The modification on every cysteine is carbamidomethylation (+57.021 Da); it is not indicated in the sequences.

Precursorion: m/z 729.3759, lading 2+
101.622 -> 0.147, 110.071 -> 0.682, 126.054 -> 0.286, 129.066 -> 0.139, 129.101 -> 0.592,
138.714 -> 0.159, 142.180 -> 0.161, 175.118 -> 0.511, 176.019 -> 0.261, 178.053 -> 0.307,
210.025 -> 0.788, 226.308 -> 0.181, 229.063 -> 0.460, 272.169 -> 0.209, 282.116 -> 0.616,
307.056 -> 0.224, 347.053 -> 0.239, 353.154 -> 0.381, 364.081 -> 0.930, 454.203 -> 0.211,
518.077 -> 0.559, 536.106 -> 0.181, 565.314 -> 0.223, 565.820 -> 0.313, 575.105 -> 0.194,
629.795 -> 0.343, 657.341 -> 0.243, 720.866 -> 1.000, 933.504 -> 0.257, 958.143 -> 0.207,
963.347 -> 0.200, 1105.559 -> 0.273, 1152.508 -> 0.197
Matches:
1) SGHATAMGAFVRPR: 99%
Calculated monoisotopic mass: 1456.7358 Da
Precursor error: +1.0 ppm
Matched intensity: 35%
Bond coverage: 7 of 13
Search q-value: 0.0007
Protein match: Succinate dehydrogenase assembly factor 1, mitochondrial (SDHAF1, A6NFY7)
Protein positions: 66-79
Peak identities: precursor-NH3^2 = 720.866 | immonium H = 110.071 | b3 = 282.116 | y1 = 175.118 | b4 = 353.154 | y8 = 933.504 | y12^2 = 657.341 | b5 = 454.203 | y2 = 272.169

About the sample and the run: Species in the dataset: Homo sapiens and Mus musculus. The peptides result from digestion with trypsin. The mass spectrometer was Q Exactive.